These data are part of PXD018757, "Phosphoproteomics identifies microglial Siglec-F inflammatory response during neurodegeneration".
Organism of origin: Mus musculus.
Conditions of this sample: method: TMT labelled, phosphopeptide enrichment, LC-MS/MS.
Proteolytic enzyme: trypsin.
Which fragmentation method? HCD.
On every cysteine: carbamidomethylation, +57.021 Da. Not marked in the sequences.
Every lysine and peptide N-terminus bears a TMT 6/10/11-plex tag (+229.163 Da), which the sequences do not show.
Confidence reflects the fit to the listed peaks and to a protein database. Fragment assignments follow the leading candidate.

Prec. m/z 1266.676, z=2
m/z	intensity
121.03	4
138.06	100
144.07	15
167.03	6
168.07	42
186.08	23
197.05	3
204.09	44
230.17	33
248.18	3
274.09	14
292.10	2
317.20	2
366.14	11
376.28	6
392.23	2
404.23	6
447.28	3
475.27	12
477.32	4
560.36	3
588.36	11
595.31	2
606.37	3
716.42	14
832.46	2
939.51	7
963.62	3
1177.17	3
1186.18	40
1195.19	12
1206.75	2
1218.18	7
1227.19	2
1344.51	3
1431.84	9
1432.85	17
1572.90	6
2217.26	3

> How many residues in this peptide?
16 residues in total.

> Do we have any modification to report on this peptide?
Yes. The peptide carries the following: oxidation on M6 and phosphorylation on T8.

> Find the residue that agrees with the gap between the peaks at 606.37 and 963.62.
Gap: 357.25 | Match: lysine (K) with a TMT 6/10/11-plex tag | Residue mass: 357.26

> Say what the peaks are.
230.17 -> cleaved tag | 317.20 -> b1 | 376.28 -> y1 | 404.23 -> b2 | 447.28 -> a3 | 475.27 -> b3 | 477.32 -> y2 | 560.36 -> a4 | 588.36 -> b4 | 606.37 -> y3 | 716.42 -> b5 | 963.62 -> y4 | 1431.84 -> y8

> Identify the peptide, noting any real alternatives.
SSAIQM(ox)GT(ph)PELEKETK, near certain

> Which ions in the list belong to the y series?
y1, y2, y3, y4 and y8.

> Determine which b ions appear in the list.
b1, b2, b3, b4 and b5.